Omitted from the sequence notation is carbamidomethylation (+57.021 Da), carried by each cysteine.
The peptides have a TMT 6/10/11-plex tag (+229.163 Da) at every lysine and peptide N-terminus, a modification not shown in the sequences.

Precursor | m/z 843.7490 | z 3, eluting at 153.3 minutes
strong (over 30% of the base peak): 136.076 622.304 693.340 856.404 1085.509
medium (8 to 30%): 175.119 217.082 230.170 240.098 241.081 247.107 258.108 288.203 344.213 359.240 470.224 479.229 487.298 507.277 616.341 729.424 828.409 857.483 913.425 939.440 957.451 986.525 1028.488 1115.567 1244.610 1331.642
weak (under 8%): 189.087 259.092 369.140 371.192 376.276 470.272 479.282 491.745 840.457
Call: NYDAYTAGLSEEEQLEQALR 0.99
Modified residues: only the fixed ones
Monoisotopic mass: 2528.2234 Da
Bonds covered: 19 of 19
Observed mass: 2528.225 Da
Stretches of unproven order: none
Fragment ions: 175.119 is y1+ | 288.203 is y2+ | 359.240 is y3+ | 487.298 is y4+ | 616.341 is y5+ | 729.424 is y6+ | 857.483 is y7+ | 986.525 is y8+ | 1115.567 is y9+ | 1244.610 is y10+ | 1331.642 is y11+ | 344.213 is b1+ | 507.277 is b2+ | 622.304 is b3+ | 693.340 is b4+ | 856.404 is b5+ | 957.451 is b6+ | 1028.488 is b7+ | 1085.509 is b8+ | 470.272 is y4-NH3+ | 840.457 is y7-NH3+ | 828.409 is y15-H2O++ | 939.440 is b6-H2O+ | 479.282 is a2+ | 189.087 is int. SE-CO | 217.082 is int. SE | 240.098 is int. EQ-H2O | 241.081 is int. EE-H2O | 258.108 is int. EQ | 259.092 is int. EE | 371.192 is int. EQL | 136.076 is immonium Y | 230.170 is tag ion

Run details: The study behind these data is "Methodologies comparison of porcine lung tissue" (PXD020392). The sample originates from Sus scrofa domesticus. The sample: material: lung tissue; tmt mix: control and hydrogen sulfide inhalation lung samples; fraction: fraction 4. The peptides come from proteins digested with trypsin. Acquisition details: instrument Orbitrap Fusion Lumos, fragmentation HCD.